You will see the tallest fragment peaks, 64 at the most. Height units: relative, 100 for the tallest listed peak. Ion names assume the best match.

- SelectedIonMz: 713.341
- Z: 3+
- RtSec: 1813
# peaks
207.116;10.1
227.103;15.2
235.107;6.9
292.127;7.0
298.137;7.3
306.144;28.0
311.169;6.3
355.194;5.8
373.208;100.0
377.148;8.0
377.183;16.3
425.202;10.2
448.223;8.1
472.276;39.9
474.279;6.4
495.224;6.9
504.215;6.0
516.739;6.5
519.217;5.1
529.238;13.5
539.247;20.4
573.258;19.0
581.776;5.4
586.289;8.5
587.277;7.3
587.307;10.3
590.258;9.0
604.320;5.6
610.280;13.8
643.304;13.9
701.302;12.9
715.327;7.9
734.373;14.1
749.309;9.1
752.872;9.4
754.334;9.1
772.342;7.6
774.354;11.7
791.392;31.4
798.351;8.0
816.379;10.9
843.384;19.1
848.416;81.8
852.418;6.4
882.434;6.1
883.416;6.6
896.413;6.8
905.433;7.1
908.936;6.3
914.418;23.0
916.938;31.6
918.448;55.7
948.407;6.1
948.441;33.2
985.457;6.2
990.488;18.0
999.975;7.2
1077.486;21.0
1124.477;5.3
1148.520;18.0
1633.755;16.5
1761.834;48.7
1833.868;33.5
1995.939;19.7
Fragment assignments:
y3 +PEK	373.208
y4 +V	472.276
y5 +D	587.307
y6 +F	734.373
y7 +G	791.392
y8 +G	848.416
y10 +AA	990.488
y15^2	752.872
y16 +E	1633.755
y18 +GA	1761.834
y19^2 +A	916.938
y20 +Y	1995.939
b3 +AAY	306.144
b4 +A	377.183
b8	749.309
b10 +KA	948.441
b11 +E	1077.486
b11^2	539.247
b12 +A	1148.520
b13^2 +A	610.280
b19^2	883.416
y3-H2O	355.194
y12-NH3^2	587.277
internal PE	227.103
internal AY	235.107
internal YAG	292.127
internal GGFD	377.148
Leading candidate: AAYAGAEDKAEAAAGGFDVPEK
Probability: 99%
Modified residues: none
Formula: C93H140N24O34
Theoretical neutral mass: 2136.9964 Da
Explained intensity: 61%
Source protein: Ribonucleoside-diphosphate reductase (CCNA_03607, A0A0H3CC10)
Protein positions: 596-617

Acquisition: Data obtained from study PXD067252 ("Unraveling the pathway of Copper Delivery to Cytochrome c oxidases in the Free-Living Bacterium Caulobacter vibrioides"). In terms of species, the sample is from Caulobacter vibrioides NA1000. Washed cell pellets lysed by pressure disruption with 0.01% SDS; FASP with DTT/iodoacetamide and overnight trypsin digestion; nanoElute C18 25 cm nano-LC coupled to timsTOF Pro, DDA-PASEF, Mascot search. Sample details: strain: NA1000; material: whole cells. Proteolysis was carried out with trypsin. Run on timsTOF Pro.